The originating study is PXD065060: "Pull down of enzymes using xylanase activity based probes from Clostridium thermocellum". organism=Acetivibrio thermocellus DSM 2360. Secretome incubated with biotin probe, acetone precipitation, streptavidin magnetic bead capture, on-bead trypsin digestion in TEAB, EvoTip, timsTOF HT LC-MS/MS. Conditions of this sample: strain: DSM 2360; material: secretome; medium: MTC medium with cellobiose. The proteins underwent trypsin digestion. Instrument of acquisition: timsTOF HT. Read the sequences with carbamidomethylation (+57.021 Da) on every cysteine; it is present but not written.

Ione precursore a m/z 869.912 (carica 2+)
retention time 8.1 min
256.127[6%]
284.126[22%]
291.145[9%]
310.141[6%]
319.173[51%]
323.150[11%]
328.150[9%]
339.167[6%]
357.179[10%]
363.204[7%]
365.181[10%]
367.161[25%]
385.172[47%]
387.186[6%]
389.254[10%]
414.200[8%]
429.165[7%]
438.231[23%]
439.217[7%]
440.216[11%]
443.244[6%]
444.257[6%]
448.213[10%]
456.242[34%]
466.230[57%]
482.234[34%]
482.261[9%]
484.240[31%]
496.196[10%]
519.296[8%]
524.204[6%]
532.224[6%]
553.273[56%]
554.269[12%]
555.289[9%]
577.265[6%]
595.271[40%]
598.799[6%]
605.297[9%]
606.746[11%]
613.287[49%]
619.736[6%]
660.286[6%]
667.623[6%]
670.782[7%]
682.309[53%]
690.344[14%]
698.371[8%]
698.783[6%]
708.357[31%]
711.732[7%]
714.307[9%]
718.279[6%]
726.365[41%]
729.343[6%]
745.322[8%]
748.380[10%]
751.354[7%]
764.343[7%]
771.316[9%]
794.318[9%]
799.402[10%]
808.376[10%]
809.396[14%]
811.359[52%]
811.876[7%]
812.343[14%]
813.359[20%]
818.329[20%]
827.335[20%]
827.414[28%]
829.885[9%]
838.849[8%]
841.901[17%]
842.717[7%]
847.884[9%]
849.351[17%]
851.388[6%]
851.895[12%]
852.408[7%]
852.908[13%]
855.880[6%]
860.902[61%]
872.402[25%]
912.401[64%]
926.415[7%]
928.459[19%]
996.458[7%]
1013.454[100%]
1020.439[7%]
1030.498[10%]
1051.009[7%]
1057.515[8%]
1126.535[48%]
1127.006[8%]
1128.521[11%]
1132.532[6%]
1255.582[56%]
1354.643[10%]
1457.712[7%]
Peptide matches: {"GPETVELTTEEAYSGR": "99%"}
Modified residues: none
Cleavages seen: 11 of 15
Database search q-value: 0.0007
Organism: Acetivibrio thermocellus
Residues the ladder does not order: G1-E3, S14-R16
Fragment assignments:
1013.454: y9
912.401: y8
860.902: parent-H2O 2+
466.230: b5-H2O
1255.582: y11
553.273: y5
682.309: y6
811.359: y7
319.173: y3
613.287: b6
1126.535: y10
385.172: b4
726.365: b7
595.271: b6-H2O
482.234: y4
456.242: a5
708.357: b7-H2O
484.240: b5
827.414: b8
367.161: b4-H2O
284.126: b3
928.459: b9
809.396: b8-H2O
357.179: a4
1354.643: y12
328.150: internal PET
698.371: a7
1057.515: b10
310.141: internal PET-H2O
256.127: a3